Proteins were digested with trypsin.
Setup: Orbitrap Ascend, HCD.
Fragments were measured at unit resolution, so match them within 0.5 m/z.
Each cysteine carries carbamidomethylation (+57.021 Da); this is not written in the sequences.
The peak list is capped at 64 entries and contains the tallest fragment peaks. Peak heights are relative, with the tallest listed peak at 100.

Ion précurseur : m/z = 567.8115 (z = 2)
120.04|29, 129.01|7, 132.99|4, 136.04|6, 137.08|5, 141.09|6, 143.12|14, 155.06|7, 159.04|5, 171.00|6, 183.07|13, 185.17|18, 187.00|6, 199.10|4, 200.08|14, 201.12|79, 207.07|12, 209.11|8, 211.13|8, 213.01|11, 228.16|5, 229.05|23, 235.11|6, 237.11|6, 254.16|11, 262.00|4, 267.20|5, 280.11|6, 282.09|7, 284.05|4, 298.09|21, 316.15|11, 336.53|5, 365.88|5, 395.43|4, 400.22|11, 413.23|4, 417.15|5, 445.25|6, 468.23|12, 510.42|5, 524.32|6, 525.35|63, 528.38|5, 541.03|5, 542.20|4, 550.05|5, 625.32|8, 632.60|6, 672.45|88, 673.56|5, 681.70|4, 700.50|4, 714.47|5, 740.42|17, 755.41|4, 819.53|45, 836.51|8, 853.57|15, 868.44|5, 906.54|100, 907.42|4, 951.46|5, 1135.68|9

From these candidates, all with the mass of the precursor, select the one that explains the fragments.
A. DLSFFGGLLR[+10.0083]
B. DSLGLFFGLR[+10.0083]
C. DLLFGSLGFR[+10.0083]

A; DLSFFGGLLR[+10.0083].

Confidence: 0.99
Peak identities: y8 at 906.54 | y6 at 672.45 | a2 at 201.12 | y5 at 525.35 | y7 at 819.53 | imm F at 120.04 | b2 at 229.05 | b3-H2O or y2 at 298.09 | y1 at 185.17 | y4 at 468.23 | b3 at 316.15 | b2-H2O at 211.13 | b4-H2O at 445.25 | y9²⁺ at 510.42 | y6 M+1 at 673.56 | y8 M+1 at 907.42